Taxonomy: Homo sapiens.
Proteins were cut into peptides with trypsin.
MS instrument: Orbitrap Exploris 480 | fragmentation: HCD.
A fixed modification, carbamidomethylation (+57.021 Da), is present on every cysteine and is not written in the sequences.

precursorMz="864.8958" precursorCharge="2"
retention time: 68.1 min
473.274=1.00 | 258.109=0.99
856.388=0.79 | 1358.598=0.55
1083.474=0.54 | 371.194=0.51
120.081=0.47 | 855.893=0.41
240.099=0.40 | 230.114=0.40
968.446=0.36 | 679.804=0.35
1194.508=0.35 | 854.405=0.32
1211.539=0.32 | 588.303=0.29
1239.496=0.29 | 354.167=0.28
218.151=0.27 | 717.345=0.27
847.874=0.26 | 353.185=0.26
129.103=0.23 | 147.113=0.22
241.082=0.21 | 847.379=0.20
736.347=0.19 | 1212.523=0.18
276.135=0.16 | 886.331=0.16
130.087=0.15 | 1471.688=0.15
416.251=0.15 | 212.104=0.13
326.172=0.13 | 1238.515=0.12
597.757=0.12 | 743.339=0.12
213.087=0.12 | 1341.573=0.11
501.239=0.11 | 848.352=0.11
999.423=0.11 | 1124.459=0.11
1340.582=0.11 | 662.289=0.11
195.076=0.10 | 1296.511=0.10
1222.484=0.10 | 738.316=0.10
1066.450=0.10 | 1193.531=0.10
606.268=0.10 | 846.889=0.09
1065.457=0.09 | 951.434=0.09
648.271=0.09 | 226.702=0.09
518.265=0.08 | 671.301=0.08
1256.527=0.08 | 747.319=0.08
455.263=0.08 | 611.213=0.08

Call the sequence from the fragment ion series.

The precursor at m/z 864.8958, charge 2+, has a neutral mass of 1727.777 Da.

y ions: C-terminus first, starting mass water plus a proton (19.018):
y1 147.113: +128.095 = K
y2 218.151: +71.038 = A
y4 416.251: +198.100 = a gap, perhaps P + T
y5 473.274: +57.023 = G
y6 588.303: +115.029 = D
y7 717.345: +129.042 = E
y8 854.405: +137.060 = H
y9 968.446: +114.041 = N
y10 1083.474: +115.028 = D
y11 1211.539: +128.065 = Q
y12 1358.598: +147.059 = F
y13 1471.688: +113.090 = L/I
How far from the last y ion to MH+? 257.10 = a gap, perhaps C(+57.02) + P, or E + Q

b series read N-terminus first; origin at a proton (1.007):
b2 258.109: +257.102 = a gap, perhaps A + W, or C(+57.02) + P, or E + Q
b3 371.194: +113.085 = L/I
b4 518.265: +147.071 = F
b? 1256.527: +738.262 = a gap, left open

Sequence with mass gaps: [257.102]LFQDNHEDG[198.100]AK. Any L could be I.

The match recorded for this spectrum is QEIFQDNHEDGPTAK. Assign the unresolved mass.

QE accounts for the 257.102 gap (calc. 257.101).
PT accounts for the 198.100 gap (calc. 198.100).
The whole peptide comes to 1727.775 Da, against 1727.777 measured.

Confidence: very strong
Identified fragments: 120.081 [immonium F]; 129.103 [y1-H2O]; 130.087 [y1-NH3]; 147.113 [y1]; 218.151 [y2]; 230.114 [a2]; 240.099 [b2-H2O]; 241.082 [b2-NH3]; 258.109 [b2]; 276.135 [internal FQ]; 353.185 [b3-H2O]; 354.167 [b3-NH3]; 371.194 [b3]; 416.251 [y4]; 455.263 [y5-H2O]; 473.274 [y5]; 501.239 [b4-NH3]; 518.265 [b4]; 588.303 [y6]; 597.757 [y11-NH3^2]; 606.268 [y11^2]; 648.271 [b11-H2O^2]; 679.804 [y12^2]; 717.345 [y7]; 736.347 [y13^2]; 743.339 [b6-H2O]; 747.319 [b13-H2O^2]; 854.405 [y8]; 855.893 [precursor-H2O^2]; 856.388 [precursor-NH3^2]; 968.446 [y9]; 1065.457 [y10-H2O]; 1066.450 [y10-NH3]; 1083.474 [y10]; 1124.459 [b9-NH3]; 1193.531 [y11-H2O]; 1194.508 [y11-NH3]; 1211.539 [y11]; 1238.515 [b10-H2O]; 1239.496 [b10-NH3]; 1256.527 [b10]; 1296.511 [b11-NH3]; 1340.582 [y12-H2O]; 1341.573 [y12-NH3]; 1358.598 [y12]; 1471.688 [y13]